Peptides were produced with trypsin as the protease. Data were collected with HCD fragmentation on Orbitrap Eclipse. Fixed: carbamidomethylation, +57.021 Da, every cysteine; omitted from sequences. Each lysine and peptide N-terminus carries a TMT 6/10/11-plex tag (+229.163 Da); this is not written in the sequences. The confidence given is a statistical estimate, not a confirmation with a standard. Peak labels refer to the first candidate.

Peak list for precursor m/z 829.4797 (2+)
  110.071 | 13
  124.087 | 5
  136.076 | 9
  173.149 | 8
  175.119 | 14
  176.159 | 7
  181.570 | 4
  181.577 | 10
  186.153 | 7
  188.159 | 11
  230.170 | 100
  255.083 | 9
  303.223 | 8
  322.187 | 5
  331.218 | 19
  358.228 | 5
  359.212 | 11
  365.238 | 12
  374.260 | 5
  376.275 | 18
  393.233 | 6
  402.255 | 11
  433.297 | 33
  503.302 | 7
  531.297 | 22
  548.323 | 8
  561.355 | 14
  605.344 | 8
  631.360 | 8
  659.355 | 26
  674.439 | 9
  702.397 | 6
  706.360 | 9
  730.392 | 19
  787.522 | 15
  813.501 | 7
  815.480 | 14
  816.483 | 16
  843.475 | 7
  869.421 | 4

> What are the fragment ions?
{"cleaved tag": 230.170, "y2": 433.297, "b4": 659.355, "b3": 531.297, "b1": 331.218, "b5": 730.392, "y1": 376.275, "y6": 815.480, "b2": 402.255, "a4": 631.360, "y4": 605.344, "a1": 303.223, "y3": 548.323, "b6": 843.475, "a3": 503.302, "a5": 702.397, "a2": 374.260}

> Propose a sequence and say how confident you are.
{"TAEQALPLGN(deam)GK": "very high, 99%"}

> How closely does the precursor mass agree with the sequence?
The calculated m/z equals 829.4799; accordingly, the error equals -0.2 ppm.

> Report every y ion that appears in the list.
y1, y2, y3, y4 and y6.

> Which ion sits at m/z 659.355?
mz=659.355; ion=b4; description=the first 4 residues (TAEQ), charge 1+